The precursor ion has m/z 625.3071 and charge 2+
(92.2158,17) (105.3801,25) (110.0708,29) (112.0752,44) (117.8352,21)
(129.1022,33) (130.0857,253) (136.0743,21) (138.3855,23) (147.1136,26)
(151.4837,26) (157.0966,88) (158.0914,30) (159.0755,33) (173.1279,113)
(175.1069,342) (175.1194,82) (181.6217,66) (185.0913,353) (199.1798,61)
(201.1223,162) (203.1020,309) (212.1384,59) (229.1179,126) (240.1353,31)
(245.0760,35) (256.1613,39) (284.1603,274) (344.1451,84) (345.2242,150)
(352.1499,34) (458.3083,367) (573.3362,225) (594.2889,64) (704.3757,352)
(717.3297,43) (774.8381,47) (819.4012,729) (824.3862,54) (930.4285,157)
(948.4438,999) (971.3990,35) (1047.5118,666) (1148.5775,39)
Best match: TTVEDMDLAVR (confidence 50%); TTVEDMDIAVR (confidence 50%)
Ion assignments for the first candidate: y1-NH3 = 158.0914, internal-TV-CO = 173.1279, a2 = 175.1069, y1 = 175.1194, b2-H2O = 185.0913, internal-TV = 201.1223, b2 = 203.1020, internal-VE = 229.1179, internal-ED = 245.0760, b3-H2O = 284.1603, internal-VED = 344.1451, y3 = 345.2242, y4 = 458.3083, y5 = 573.3362, y6 = 704.3757, y7 = 819.4012, y8-H2O = 930.4285, y8 = 948.4438, y9 = 1047.5118

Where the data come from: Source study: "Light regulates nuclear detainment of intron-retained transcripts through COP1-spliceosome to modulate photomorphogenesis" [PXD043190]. The sample material stems from Arabidopsis thaliana. Recorded for this sample: genotype: DCS3 overexpression (HA tag); treatment: immunoprecipitation bait DCS3 (HA tag). Digest: trypsin. The spectra come from Orbitrap Fusion, and fragmentation was by HCD.